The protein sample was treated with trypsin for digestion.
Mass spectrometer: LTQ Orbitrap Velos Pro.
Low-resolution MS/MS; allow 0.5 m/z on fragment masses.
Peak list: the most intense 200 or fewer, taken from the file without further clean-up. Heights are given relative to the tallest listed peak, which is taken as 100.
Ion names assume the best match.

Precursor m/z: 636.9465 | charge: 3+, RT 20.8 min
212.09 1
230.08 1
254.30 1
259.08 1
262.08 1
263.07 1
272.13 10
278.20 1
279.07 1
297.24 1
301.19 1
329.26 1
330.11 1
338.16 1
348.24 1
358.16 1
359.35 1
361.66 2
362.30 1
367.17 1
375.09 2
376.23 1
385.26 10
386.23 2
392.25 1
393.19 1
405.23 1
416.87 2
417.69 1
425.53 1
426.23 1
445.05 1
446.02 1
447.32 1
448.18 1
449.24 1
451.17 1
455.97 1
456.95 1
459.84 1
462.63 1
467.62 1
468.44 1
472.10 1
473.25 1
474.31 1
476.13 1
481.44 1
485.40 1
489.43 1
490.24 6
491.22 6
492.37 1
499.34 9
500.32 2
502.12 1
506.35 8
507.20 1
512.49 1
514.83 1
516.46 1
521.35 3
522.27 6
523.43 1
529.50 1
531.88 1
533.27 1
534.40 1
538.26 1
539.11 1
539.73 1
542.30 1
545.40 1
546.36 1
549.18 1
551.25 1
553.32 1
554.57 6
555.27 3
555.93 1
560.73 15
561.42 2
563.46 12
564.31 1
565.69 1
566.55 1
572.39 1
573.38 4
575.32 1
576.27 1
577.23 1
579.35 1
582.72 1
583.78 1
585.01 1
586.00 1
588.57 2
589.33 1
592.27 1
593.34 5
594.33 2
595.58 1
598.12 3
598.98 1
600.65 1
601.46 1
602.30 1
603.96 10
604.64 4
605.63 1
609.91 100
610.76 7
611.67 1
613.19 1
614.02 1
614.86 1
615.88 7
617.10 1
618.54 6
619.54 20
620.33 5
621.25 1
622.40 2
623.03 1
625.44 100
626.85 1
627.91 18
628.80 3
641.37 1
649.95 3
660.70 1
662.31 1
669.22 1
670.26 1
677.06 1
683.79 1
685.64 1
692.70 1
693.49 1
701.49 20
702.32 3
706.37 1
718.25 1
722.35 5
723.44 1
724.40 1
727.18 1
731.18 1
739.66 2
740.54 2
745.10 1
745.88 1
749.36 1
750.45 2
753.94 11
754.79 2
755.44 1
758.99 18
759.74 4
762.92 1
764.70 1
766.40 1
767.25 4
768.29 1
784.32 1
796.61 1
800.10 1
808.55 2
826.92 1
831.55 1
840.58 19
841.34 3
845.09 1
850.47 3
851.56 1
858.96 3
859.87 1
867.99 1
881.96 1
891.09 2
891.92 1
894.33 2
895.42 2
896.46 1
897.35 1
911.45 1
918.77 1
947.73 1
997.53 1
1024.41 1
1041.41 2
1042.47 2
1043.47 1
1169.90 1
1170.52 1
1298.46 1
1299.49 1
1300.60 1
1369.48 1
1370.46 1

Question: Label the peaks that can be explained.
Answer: y3 +PLR at 385.26; y4 +H at 522.27; y5 +A at 593.34; y6 +E at 722.35; y7 +Q at 850.47; y8^2 +M(+15.99) at 499.34; y9^2 +Q at 563.46; y10^2 +E at 627.91; y11^2 +M(+15.99) at 701.49; y12^2 +D at 758.99; y12^3 at 506.35; y13^2 +Y at 840.58; y13^3 at 560.73; y7-H2O^2 at 416.87; b4-NH3 at 491.22; b6-NH3 at 767.25; b7-H2O at 894.33; b8-H2O at 1041.41; b8-H2O^2 at 521.35; b10-H2O^2 at 649.95; b12-H2O^2 at 753.94; b14-H2O^2 at 858.96; y3 isotope at 386.23; b4-NH3 isotope at 492.37; y4 isotope at 523.43; y5 isotope at 594.33; y6 isotope at 723.44; b6-NH3 isotope at 768.29; y7 isotope at 851.56

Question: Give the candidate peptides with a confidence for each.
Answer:
1. QTYDM(+15.99)EQM(+15.99)QEAHPLR (prob. 99%)

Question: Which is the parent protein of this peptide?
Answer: Hydrolase (cocE_1, A0A045ISS9), residues 239 to 253 (not unique: other genes encoding it, 1).

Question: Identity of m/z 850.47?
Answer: The peak at m/z 850.47 is assigned to y7, which represents the last 7 residues (QEAHPLR), charge 1+.

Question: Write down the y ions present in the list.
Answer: y3, y4, y5, y6, y7, y8, y9, y10, y11, y12 and y13.

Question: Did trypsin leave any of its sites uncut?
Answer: No missed cleavages.